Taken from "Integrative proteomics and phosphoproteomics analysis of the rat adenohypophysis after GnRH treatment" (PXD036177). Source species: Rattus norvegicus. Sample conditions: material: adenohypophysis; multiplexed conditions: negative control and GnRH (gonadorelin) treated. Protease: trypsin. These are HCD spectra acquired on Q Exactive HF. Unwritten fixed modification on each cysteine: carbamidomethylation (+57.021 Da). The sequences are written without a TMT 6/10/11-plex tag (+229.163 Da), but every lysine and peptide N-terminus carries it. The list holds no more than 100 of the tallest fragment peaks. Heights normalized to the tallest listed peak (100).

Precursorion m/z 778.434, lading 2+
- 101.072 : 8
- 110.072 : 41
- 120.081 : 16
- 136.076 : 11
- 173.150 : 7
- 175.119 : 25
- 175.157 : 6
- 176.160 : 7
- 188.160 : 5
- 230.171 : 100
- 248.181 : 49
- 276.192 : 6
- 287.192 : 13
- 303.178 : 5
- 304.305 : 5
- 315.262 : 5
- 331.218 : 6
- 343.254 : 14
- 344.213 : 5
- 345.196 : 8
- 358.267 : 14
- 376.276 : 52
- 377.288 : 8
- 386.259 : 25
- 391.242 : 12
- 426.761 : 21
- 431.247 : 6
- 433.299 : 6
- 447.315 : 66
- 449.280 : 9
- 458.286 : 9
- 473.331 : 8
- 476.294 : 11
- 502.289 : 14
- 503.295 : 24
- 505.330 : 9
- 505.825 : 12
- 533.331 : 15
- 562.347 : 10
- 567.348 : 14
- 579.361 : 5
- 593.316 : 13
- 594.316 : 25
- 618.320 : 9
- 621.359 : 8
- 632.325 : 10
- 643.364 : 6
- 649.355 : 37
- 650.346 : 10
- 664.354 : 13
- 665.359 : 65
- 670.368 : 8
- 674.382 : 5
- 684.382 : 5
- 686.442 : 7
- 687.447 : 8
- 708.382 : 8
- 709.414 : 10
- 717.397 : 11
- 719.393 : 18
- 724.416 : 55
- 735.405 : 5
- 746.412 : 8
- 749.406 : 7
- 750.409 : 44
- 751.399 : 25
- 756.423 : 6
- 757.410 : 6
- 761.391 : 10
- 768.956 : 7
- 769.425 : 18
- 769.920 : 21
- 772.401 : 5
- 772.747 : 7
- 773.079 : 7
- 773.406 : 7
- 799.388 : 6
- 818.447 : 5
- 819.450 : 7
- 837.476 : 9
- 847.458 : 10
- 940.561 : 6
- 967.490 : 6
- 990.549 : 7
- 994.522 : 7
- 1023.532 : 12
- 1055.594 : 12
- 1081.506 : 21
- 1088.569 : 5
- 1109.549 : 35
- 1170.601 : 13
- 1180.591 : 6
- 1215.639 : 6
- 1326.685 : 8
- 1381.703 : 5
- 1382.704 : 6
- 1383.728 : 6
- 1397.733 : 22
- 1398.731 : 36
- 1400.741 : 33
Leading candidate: GVFGEQFDAK, very strong, 99%
PTMs: only the fixed ones | Chemical formula: C66[13C]8H112N14[15N]2O20 | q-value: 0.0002 | Source protein: Transcriptional regulating factor 1 (Trerf1, A0A0G2K2H9) | Protein positions: 506-515 | Precursor neutral mass: 1554.853 Da | Order not fixed by the main ion series: G4-E5
Peak annotations: y1 +K = 376.28, y2 +A = 447.32, y3 +D = 562.35, y4 +F = 709.41, y5 +Q = 837.48, y7 +GE = 1023.53, y8 +F = 1170.60, b1 +G = 287.19, b2 +V = 386.26, b3 +F = 533.33, b5 +GE = 719.39, b6 +Q = 847.46, b7 +F = 994.52, b8 +D = 1109.55, b9 +A = 1180.59, y5-H2O = 819.45, a2 = 358.27, a3 = 505.33, parent-H2O^2+ = 769.43, parent-NH3^2+ = 769.92, imm(Q) = 101.07, imm(F) = 120.08, whole tag = 230.17